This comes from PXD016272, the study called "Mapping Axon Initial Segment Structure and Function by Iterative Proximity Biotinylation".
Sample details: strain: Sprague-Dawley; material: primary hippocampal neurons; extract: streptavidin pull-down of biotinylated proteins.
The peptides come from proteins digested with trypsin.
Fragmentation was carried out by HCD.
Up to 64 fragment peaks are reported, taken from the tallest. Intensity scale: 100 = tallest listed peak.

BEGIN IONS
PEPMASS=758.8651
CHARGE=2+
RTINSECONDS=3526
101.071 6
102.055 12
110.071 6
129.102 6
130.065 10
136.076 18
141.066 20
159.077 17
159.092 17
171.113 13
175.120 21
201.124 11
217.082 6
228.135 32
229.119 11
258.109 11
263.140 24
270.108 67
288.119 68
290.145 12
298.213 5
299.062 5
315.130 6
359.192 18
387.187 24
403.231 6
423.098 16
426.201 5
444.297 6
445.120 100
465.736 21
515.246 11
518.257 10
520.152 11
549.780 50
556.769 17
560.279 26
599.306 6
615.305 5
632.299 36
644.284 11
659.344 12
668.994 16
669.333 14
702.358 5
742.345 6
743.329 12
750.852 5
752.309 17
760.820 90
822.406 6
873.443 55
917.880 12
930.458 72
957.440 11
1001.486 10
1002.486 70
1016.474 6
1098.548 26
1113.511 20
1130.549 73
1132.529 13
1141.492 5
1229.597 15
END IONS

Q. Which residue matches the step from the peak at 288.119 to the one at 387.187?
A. The step is 99.068; valine (V) has residue mass 99.068 and matches it.

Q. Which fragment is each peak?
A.
y9	1130.549
y8	1002.486
b3	288.119
b3-H2O	270.108
y7	873.443
y5	632.299
internal-VQ	228.135
b4	387.187
y1	175.120
y9-NH3	1113.511
b2-H2O	141.066
a4	359.192
b2	159.077
y9-H2O 2+	556.769
y10	1229.597
y6-NH3	743.329
E immonium	102.055
y2	290.145
b6	644.284
internal-EV-CO	201.124
internal-QE	258.109
b5	515.246
internal-EV	229.119
y4	518.257
Q immonium	101.071
y3	403.231
y6-H2O	742.345
internal-SE	217.082
y10 2+	615.305

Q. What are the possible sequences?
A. ASEVQELQNDLDR - 99%

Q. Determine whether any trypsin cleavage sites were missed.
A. No missed sites.

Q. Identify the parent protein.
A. Epidermal growth factor receptor substrate 15-like 1 (Eps15l1, A0A8I6A726), residues 418 to 430.